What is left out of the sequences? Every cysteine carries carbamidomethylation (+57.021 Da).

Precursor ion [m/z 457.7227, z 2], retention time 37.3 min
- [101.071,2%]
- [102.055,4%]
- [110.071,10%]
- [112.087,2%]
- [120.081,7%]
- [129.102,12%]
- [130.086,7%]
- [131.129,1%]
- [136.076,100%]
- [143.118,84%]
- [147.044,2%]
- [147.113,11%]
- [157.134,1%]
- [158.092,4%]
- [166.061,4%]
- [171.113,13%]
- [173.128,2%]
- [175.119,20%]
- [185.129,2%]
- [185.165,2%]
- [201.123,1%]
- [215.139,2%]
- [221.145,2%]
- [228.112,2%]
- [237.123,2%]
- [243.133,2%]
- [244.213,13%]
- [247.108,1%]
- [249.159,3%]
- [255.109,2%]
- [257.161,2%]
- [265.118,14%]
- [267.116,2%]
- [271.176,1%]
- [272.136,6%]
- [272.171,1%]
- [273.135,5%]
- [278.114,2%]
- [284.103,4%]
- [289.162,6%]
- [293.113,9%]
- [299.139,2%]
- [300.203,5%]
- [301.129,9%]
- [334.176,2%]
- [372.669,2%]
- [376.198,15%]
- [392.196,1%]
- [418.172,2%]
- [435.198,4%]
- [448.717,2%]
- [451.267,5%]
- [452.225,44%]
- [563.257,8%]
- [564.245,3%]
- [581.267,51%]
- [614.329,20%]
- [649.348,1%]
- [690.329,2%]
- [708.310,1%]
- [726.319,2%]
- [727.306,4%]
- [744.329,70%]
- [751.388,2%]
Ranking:
* GLYEYNR 99%
Modified residues: none
Molecular formula: C41H59N11O13
Calculated mass: 913.4294 Da
Error: +1.6 ppm
Species: Entamoeba histolytica
Neutral mass: 913.431 Da
Matched peaks: 175.12 y1 +R; 289.16 y2 +N; 452.23 y3 +Y; 581.27 y4 +E; 744.33 y5 +Y; 372.67 y5^2+; 171.11 b2 +GL; 334.18 b3 +Y; 158.09 y1-NH3; 272.14 y2-NH3; 435.20 y3-NH3; 563.26 y4-H2O; 564.25 y4-NH3; 726.32 y5-H2O; 727.31 y5-NH3; 143.12 a2; 448.72 p-H2O^2+; 265.12 int YE-CO; 278.11 int YN; 293.11 int YE; 102.06 imm E; 112.09 imm R-NH3; 136.08 imm Y

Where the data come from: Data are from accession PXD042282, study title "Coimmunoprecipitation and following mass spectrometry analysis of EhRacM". Sample: Entamoeba histolytica HM-1:IMSS. Recorded for this sample: strain: HM-1:IMSS; material: trophozoites; genotype: empty vector (pEhEx-HA mock); treatment: DSP crosslinking; medium: BIS medium; extract: anti-HA co-immunoprecipitation eluate. The peptides come from proteins digested with trypsin. Acquisition instrument: Orbitrap Fusion Lumos.